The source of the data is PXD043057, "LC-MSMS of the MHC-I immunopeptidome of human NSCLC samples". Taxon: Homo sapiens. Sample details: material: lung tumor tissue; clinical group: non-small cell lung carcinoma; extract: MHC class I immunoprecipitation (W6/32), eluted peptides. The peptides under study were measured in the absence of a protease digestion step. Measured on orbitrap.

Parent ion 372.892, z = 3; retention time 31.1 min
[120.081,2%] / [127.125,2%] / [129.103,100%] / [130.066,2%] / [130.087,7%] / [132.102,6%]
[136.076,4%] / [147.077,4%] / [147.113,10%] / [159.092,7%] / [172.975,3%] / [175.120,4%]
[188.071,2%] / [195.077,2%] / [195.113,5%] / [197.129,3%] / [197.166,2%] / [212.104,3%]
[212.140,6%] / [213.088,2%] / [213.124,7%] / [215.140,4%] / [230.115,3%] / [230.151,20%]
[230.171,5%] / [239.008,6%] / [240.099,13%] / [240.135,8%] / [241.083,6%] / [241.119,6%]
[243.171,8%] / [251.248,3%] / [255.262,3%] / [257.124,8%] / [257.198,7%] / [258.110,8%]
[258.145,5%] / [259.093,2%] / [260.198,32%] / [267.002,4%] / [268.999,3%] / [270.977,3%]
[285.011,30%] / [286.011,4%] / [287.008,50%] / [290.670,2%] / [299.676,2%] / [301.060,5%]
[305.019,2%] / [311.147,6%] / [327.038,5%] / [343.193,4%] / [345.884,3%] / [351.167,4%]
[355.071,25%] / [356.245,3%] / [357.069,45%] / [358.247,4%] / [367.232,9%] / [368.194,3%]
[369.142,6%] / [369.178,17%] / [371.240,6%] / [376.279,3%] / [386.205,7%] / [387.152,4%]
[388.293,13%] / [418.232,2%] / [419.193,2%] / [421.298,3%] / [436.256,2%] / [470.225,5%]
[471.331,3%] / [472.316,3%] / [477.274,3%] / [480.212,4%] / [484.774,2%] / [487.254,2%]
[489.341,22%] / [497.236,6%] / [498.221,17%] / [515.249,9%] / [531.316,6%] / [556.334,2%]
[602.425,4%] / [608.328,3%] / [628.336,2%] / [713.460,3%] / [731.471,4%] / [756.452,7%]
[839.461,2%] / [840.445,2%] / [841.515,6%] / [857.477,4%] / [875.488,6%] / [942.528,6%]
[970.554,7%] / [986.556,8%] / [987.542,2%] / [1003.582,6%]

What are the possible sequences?
KEQELTKKL
Posterior probability: 99%

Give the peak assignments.
260.198 → y2
489.341 → y4
230.151 → a2
498.221 → b4-NH3
369.178 → b3-NH3
388.293 → y3
515.249 → b4
240.135 → b2-H2O
243.171 → y2-NH3
386.205 → b3
970.554 → y8-H2O
241.119 → b2-NH3
841.515 → y7-H2O
132.102 → y1
369.142 → EQE-H2O internal
497.236 → b4-H2O
258.145 → b2
358.247 → TKK internal
387.152 → EQE internal
857.477 → b7
731.471 → y6
602.425 → y5
471.331 → y4-H2O
713.460 → y6-H2O
368.194 → b3-H2O
472.316 → y4-NH3
839.461 → b7-H2O
840.445 → b7-NH3
487.254 → a4
484.774 → b8-NH3^2+
628.336 → b5

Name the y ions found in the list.
y1, y2, y3, y4, y5 and y6.